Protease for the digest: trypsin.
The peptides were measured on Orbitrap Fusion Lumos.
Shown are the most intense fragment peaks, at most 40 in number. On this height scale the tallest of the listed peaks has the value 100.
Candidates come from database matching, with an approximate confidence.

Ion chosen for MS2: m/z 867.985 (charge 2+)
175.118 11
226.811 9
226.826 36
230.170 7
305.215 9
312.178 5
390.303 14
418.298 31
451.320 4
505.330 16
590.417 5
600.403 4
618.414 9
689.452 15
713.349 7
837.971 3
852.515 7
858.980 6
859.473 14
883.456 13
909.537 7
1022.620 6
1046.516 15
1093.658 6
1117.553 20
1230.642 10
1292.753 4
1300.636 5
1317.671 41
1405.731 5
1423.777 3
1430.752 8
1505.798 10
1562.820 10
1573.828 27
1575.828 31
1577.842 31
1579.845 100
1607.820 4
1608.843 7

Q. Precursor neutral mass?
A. 1733.955 Da, found by subtracting 1.00728 from the m/z and multiplying the difference by 2.

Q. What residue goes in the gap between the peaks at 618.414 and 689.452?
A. Observed difference: 71.038. Matching residue: alanine (A). Residue mass: 71.037.

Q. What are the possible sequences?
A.
#1 [+304.2071]-LSIAYGIAQAMHR | 0.99

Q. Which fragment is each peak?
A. 175.12 y_1, 312.18 y_2, 713.35 y_6, 883.46 y_8, 1046.52 y_9, 1117.55 y_10, 1230.64 y_11, 1317.67 y_12, 418.30 b_1, 505.33 b_2, 618.41 b_3, 689.45 b_4, 852.52 b_5, 909.54 b_6, 1022.62 b_7, 1093.66 b_8, 1292.75 b_10, 1300.64 y_12-NH3, 600.40 b_3-H2O, 390.30 a_1, 590.42 a_3, 858.98 prec-H2O++, 859.47 prec-NH3++, 305.22 tag ion

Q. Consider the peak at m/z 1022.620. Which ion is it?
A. mz=1022.620; ion=b_7; description=the first 7 residues (LSIAYGI), charge 1+

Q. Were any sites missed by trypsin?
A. No, none.